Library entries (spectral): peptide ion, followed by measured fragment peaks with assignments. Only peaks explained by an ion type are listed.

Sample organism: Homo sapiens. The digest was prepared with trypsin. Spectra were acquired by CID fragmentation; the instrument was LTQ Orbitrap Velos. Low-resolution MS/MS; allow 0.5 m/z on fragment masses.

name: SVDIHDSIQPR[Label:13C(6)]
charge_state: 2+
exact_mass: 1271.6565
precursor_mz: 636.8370
#m/e	abundance	ion
278.21	0.055	y2
302.19	0.188	b3
406.30	0.098	y3
429.69	0.356	y7++
486.38	0.222	y8++
519.27	0.131	y4
524.25	0.080	a5
534.27	0.081	b5-H2O
543.75	0.354	y9++
552.21	0.142	b5
553.30	0.058	b5 isotope
606.33	0.556	y5
607.33	0.134	y5 isotope
667.42	0.087	b6
721.37	1.000	y6
722.41	0.211	y6 isotope
754.38	0.098	b7
858.47	0.688	y7
859.48	0.282	y7 isotope
971.54	0.057	y8
995.49	0.068	b9
1086.57	0.101	y9
//
Conf.: almost certain

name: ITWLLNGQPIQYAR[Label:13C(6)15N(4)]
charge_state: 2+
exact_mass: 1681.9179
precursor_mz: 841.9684
#m/e	abundance	ion
383.24	0.098	b3-H2O
419.27	0.075	y3
496.25	0.044	b4-H2O
514.29	0.065	b4
547.23	0.114	y4
599.35	0.027	a5
609.35	0.040	b5-H2O
627.42	0.057	b5
723.39	0.037	b6-H2O
724.41	0.073	b6-NH3
725.45	0.044	b6-NH3 isotope
740.40	0.025	y6-NH3
741.40	0.070	b6
742.57	0.028	b6 isotope
757.44	1.000	y6
758.46	0.268	y6 isotope
798.49	0.046	b7
885.53	0.123	y7
886.55	0.075	y7 isotope
908.54	0.064	b8-H2O
909.48	0.147	b8-NH3
910.38	0.056	b8-NH3 isotope
926.47	0.107	b8
927.55	0.046	b8 isotope
942.45	0.402	y8
943.42	0.151	y8 isotope
1039.43	0.095	y9-NH3
1040.41	0.029	y9-NH3 isotope
1056.49	0.384	y9
1057.48	0.145	y9 isotope
1169.64	0.220	y10
1170.59	0.125	y10 isotope
1264.69	0.046	b11
1282.64	0.049	y11
1283.72	0.041	y11 isotope
//
Conf.: almost certain

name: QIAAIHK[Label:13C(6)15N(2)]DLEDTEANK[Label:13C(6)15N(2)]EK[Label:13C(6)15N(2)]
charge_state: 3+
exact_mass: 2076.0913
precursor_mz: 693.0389
#m/e	abundance	ion
479.29	0.095	b5-H2O
564.67	0.154	b10++
597.05	0.133	y10++
605.44	0.246	y5
734.45	0.173	y6
835.55	0.116	y7
847.78	0.334	y14++
867.51	0.105	b8-H2O
883.18	0.259	y15++
918.64	1.000	y16++
950.48	0.205	y8
951.46	0.141	y8 isotope
1079.57	0.114	y9
1192.61	0.154	y10
//
Conf.: almost certain

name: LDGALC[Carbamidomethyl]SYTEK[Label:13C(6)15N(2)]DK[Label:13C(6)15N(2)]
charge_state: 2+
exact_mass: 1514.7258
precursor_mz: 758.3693
#m/e	abundance	ion
357.07	0.048	b4
406.21	0.053	y3
442.26	0.033	a5
517.16	0.045	y4-H2O
535.24	0.035	y4
580.28	0.141	y9++
630.21	0.036	b6
635.30	0.095	y11-H2O++
636.23	0.202	y5
644.36	1.000	y11++
701.87	0.285	y12++
799.34	0.216	y6
868.37	0.075	y7-H2O
886.36	0.515	y7
887.33	0.135	y7 isotope
1029.39	0.095	y8-NH3
1030.37	0.045	y8-NH3 isotope
1046.36	0.713	y8
1047.35	0.293	y8 isotope
1141.54	0.032	y9-H2O
1159.41	0.308	y9
1160.36	0.097	y9 isotope
1287.47	0.068	y11
1361.54	0.062	b12
1362.51	0.040	b12 isotope
//
Conf.: almost certain

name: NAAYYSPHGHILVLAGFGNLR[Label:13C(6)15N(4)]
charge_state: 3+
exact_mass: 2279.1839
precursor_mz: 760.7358
#m/e	abundance	ion
257.11	0.089	b3
606.38	0.201	b11++
616.43	0.220	y5
653.37	0.076	b6-NH3
673.31	1.000	y6
674.33	0.249	y6 isotope
712.49	0.531	b13++
726.40	0.150	y7-H2O
769.06	0.126	b14++
804.55	0.515	b15++
849.73	0.324	y16++
857.39	0.410	y8
858.47	0.161	y8 isotope
906.64	0.080	b17++
931.09	0.721	y17++
956.59	0.155	y9
957.46	0.099	y9 isotope
1012.27	0.441	y18++
1048.15	0.671	y19++
1048.86	0.173	b20++
//
Conf.: almost certain